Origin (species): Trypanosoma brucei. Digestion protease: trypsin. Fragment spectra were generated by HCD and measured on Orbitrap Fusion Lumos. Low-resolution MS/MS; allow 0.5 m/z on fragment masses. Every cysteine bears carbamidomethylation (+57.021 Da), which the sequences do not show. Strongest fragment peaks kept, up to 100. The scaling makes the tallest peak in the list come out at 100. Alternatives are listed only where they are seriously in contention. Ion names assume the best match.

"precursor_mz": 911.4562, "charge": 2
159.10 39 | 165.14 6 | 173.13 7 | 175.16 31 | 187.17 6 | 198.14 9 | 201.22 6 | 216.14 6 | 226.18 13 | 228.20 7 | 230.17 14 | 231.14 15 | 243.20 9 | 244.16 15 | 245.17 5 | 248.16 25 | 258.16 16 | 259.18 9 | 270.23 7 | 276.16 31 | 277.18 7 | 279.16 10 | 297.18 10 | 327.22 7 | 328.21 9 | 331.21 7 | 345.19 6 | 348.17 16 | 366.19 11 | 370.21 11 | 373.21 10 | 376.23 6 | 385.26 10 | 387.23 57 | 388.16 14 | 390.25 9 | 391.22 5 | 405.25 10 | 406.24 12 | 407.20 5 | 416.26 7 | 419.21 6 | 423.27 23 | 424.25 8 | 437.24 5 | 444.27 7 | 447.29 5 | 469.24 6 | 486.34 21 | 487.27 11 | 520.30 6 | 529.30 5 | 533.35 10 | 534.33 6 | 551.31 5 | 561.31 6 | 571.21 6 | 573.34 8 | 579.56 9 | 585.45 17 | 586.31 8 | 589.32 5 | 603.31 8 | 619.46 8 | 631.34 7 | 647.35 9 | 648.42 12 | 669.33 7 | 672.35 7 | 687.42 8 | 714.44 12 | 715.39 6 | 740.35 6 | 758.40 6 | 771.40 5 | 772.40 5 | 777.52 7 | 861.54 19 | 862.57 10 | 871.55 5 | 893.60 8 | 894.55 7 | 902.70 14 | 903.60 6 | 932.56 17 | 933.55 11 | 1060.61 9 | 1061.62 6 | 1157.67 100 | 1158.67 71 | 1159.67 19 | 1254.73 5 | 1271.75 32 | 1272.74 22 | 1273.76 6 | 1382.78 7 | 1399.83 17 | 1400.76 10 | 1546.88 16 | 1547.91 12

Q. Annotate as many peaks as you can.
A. 175.16: y1 +R, 387.23: y3 +PD, 486.34: y4 +V, 585.45: y5 +V, 714.44: y6 +E, 861.54: y7 +F, 932.56: y8 +A, 1060.61: y9 +Q, 1157.67: y10 +P, 579.56: y10++, 1271.75: y11 +N, 1399.83: y12 +Q, 1546.88: y13 +F, 276.16: b2 +QF, 423.27: b3 +F, 551.31: b4 +Q, 370.21: y3-NH3, 469.24: y4-NH3, 1254.73: y11-NH3, 1382.78: y12-NH3, 258.16: b2-H2O, 405.25: b3-H2O, 406.24: b3-NH3, 533.35: b4-H2O, 647.35: b5-H2O, 648.42: b5-NH3, 248.16: a2, 902.70: parent-H2O++, 388.16: y3 iso1, 424.25: b3 iso1, 586.31: y5 iso1, 715.39: y6 iso1, 862.57: y7 iso1, 933.55: y8 iso1, 1061.62: y9 iso1, 1158.67: y10 iso1, 1272.74: y11 iso1, 1400.76: y12 iso1, 1547.91: y13 iso1

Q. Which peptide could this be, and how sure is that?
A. QFFQNPQAFEVVPDR (confident)

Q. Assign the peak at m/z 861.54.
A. m/z 861.54 represents y7, namely the last 7 residues (FEVVPDR), charge 1+.

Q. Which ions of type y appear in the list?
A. y1, y3, y4, y5, y6, y7, y8, y9, y10, y11, y12 and y13.